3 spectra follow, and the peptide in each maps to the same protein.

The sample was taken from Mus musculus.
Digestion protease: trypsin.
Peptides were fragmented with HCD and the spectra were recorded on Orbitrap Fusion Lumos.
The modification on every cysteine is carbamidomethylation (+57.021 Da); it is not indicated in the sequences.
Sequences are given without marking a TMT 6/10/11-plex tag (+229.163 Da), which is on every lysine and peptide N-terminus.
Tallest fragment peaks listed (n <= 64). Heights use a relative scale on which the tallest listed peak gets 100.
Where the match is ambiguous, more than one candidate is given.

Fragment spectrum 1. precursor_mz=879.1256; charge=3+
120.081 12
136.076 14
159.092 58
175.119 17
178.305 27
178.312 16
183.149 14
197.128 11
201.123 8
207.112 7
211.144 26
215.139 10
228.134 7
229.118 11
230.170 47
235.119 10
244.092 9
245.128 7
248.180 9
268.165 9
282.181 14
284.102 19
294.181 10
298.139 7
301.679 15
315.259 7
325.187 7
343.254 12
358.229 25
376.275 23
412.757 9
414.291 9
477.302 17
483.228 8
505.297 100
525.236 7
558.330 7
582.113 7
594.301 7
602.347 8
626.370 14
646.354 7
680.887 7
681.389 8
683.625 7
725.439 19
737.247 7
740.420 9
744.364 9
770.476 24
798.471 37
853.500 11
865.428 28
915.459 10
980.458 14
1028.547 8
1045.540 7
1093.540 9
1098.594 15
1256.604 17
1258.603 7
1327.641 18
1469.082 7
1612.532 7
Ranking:
1) GAFPPVWNPLAYLDYNNLWR [firm]
Fragment matches: 175.119 y1; 865.428 y6; 980.458 y7; 1093.540 y8; 1256.604 y9; 1327.641 y10; 358.229 b2; 505.297 b3; 602.347 b4; 798.471 b6; 1098.594 b8; 681.389 b5-H2O; 477.302 a3; 770.476 a6; 183.149 int(PL-CO); 197.128 int(PV); 201.123 int(LD-CO); 211.144 int(PL); 228.134 int(NL); 229.118 int(LD); 245.128 int(FP); 282.181 int(PLA); 294.181 int(PPV); 325.187 int(NPL); 558.330 int(PLAYL); 594.301 int(PPVWN); 120.081 immonium F; 136.076 immonium Y; 159.092 immonium W; 230.170 whole tag

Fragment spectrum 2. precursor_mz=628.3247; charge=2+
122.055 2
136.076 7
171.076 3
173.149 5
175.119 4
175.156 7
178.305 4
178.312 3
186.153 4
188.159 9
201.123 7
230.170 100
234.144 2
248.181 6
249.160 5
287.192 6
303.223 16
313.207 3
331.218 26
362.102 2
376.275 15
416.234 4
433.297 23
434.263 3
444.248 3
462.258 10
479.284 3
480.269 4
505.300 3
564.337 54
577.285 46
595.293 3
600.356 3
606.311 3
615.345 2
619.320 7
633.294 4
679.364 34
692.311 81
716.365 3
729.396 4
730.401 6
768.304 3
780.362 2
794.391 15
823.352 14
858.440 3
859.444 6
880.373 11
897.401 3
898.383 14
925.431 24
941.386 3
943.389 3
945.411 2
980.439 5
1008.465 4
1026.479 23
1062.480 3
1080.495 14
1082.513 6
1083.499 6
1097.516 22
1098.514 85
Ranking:
1) TMDDMGK [firm]
Fragment matches: 376.275 y1; 433.297 y2; 564.337 y3; 679.364 y4; 794.391 y5; 925.431 y6; 331.218 b1; 462.258 b2; 577.285 b3; 692.311 b4; 823.352 b5; 880.373 b6; 444.248 b2-H2O; 303.223 a1; 434.263 a2; 619.320 precursor-H2O(2+); 362.102 int(MDD); 230.170 whole tag

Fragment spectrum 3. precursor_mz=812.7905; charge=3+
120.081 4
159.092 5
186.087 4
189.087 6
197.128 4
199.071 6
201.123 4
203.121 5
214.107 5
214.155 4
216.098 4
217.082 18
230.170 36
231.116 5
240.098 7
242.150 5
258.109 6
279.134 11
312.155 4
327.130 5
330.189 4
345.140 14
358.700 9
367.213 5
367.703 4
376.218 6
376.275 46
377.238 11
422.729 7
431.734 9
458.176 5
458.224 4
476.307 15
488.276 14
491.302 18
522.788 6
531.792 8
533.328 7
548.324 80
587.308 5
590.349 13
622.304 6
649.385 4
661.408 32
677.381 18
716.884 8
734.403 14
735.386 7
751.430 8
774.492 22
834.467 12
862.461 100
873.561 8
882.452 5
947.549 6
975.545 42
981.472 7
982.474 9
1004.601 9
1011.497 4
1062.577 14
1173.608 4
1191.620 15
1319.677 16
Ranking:
1) FVGGSGQISEQIMVLLGDK [firm]
Fragment matches: 376.275 y1; 491.302 y2; 548.324 y3; 661.408 y4; 774.492 y5; 873.561 y6; 1004.601 y7; 377.238 b1; 476.307 b2; 533.328 b3; 590.349 b4; 677.381 b5; 734.403 b6; 862.461 b7; 975.545 b8; 1062.577 b9; 1191.620 b10; 1319.677 b11; 1173.608 b10-H2O; 649.385 a5; 834.467 a7; 947.549 a8; 186.087 int(GQ); 189.087 int(SE-CO); 199.071 int(SE-H2O); 201.123 int(IS); 203.121 int(MV-CO); 214.155 int(QI-CO); 217.082 int(SE); 231.116 int(MV); 240.098 int(EQ-H2O); 242.150 int(QI); 258.109 int(EQ); 327.130 int(SEQ-H2O); 345.140 int(SEQ); 458.224 int(QISE); 120.081 immonium F; 230.170 whole tag

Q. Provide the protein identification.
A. Amine oxidase [flavin-containing] A (Maoa, Q64133).

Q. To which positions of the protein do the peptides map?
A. GAFPPVWNPLAYLDYNNLWR (110-129), TMDDMGK (130-136), FVGGSGQISEQIMVLLGDK (219-237).

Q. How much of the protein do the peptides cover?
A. They account for 46 of the protein's 526 residues (9%).